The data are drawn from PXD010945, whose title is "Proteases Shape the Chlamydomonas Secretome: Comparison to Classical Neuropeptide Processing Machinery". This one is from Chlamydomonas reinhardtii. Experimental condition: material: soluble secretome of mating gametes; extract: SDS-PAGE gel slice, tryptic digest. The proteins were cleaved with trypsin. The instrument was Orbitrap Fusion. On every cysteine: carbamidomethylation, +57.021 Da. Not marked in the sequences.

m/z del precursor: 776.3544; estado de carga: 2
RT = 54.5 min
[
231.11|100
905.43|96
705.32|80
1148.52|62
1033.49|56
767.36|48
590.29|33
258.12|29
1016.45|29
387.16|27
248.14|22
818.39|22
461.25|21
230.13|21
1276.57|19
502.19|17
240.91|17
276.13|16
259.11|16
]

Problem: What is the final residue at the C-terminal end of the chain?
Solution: Arginine (R)

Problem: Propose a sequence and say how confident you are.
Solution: QFQDQSLDEASAGR
ID confidence: secure

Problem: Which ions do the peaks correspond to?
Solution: [(248.14, "a2"), (258.12, "b2-H2O"), (259.11, "b2-NH3"), (276.13, "b2"), (387.16, "b3-NH3"), (461.25, "y5"), (502.19, "b4-NH3"), (590.29, "y6"), (705.32, "y7"), (767.36, "precursor-H2O(2+)"), (905.43, "y9"), (1033.49, "y10"), (1148.52, "y11"), (1276.57, "y12")]

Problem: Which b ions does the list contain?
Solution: b2.

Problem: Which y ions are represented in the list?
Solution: y5, y6, y7, y9, y10, y11 and y12.

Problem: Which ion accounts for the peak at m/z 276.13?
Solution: The signal at m/z 276.13 is annotated b2: the first 2 residues (QF), charge 1+.